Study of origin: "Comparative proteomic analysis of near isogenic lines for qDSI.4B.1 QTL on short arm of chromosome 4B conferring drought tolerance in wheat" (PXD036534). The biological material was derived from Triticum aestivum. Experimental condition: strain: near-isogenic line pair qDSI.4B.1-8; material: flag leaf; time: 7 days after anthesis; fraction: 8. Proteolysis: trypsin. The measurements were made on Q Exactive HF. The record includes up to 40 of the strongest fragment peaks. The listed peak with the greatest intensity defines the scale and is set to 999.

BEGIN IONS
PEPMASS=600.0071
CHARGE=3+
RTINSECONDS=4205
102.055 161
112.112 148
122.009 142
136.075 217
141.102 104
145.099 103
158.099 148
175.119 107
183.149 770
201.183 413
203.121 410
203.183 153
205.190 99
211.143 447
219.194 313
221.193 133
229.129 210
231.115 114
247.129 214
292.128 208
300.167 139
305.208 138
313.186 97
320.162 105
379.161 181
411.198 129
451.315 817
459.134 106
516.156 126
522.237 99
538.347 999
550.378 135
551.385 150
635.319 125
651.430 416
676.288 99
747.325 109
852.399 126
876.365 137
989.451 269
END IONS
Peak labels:
451.315 y(1)
538.347 y(2)
651.430 y(3)
231.115 b(2)
522.237 b(5)
635.319 b(6)
203.121 a(2)
292.128 GYA internal
313.186 ALQ internal
102.055 imm. E
136.075 imm. Y
Top hit: MVGYALQAAEILSK(itraq8) (0.90)
Modifications: an iTRAQ 8-plex tag on K14 | Chemical formula: C74[13C]7H136N19[15N]O23S | Calculated mass: 1797.0013 Da | Precursor error: -1.0 ppm | Matched intensity: 40% | Bonds covered: 6 of 13 | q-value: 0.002 | Neutral mass: 1796.999 Da | Stretches of unproven order: M1-V2, G3-A5, Q7-I11